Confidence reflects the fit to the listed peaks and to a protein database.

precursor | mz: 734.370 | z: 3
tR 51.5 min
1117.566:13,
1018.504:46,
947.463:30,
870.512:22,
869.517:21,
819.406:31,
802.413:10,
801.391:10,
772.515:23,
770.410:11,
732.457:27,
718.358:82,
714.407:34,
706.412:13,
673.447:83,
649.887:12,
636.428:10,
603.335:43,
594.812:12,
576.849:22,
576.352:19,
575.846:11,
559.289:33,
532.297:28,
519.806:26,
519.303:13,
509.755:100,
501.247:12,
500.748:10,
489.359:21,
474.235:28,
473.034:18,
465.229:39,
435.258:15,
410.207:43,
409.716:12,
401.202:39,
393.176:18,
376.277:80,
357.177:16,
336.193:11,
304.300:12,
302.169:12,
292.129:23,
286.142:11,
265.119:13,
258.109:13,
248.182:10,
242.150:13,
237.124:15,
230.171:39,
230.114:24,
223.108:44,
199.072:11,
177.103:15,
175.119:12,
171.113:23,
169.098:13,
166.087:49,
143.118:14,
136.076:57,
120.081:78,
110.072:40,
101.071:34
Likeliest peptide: (tmt)-SGSAADTQAVADAVTYQLGF
Confidence: 99%
Modified residues: a TMT 6/10/11-plex tag on the N-terminus; Formula: C93[13C]4H150N23[15N]O34; Calculated monoisotopic mass: 2200.0851 Da; Explained intensity: 40%; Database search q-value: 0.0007; Measured neutral mass: 2200.088 Da; Order taken from the database: S1-A4, A11-Q17
Fragment assignments:
1117.566:13 <b10>,
1018.504:46 <b9>,
947.463:30 <b8>,
870.512:22 <unknown>,
869.517:21 <unknown>,
819.406:31 <b7>,
802.413:10 <unknown>,
801.391:10 <b7-H2O>,
772.515:23 <unknown>,
770.410:11 <unknown>,
732.457:27 <unknown>,
718.358:82 <b6>,
714.407:34 <unknown>,
706.412:13 <unknown>,
673.447:83 <unknown>,
649.887:12 <unknown>,
636.428:10 <unknown>,
603.335:43 <b5>,
594.812:12 <unknown>,
576.849:22 <unknown>,
576.352:19 <unknown>,
575.846:11 <unknown>,
559.289:33 <unknown>,
532.297:28 <b4>,
519.806:26 <unknown>,
519.303:13 <unknown>,
509.755:100 <unknown>,
501.247:12 <unknown>,
500.748:10 <unknown>,
489.359:21 <unknown>,
474.235:28 <unknown>,
473.034:18 <unknown>,
465.229:39 <unknown>,
435.258:15 <unknown>,
410.207:43 <unknown>,
409.716:12 <unknown>,
401.202:39 <unknown>,
393.176:18 <internal TYQ>,
376.277:80 <unknown>,
357.177:16 <internal AVAD>,
336.193:11 <y3>,
304.300:12 <unknown>,
302.169:12 <unknown>,
292.129:23 <unknown>,
286.142:11 <internal VAD>,
265.119:13 <unknown>,
258.109:13 <internal AAD>,
248.182:10 <unknown>,
242.150:13 <internal AVA>,
237.124:15 <unknown>,
230.171:39 <whole tag>,
230.114:24 <internal SAA>,
223.108:44 <y2>,
199.072:11 <unknown>,
177.103:15 <unknown>,
175.119:12 <unknown>,
171.113:23 <unknown>,
169.098:13 <unknown>,
166.087:49 <y1>,
143.118:14 <unknown>,
136.076:57 <imm(Y)>,
120.081:78 <imm(F)>,
110.072:40 <unknown>,
101.071:34 <imm(Q)>

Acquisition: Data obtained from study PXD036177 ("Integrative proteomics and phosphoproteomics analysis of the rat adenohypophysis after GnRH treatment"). Sample species: Rattus norvegicus. Proteins were digested with trypsin. Setup: Q Exactive HF, HCD.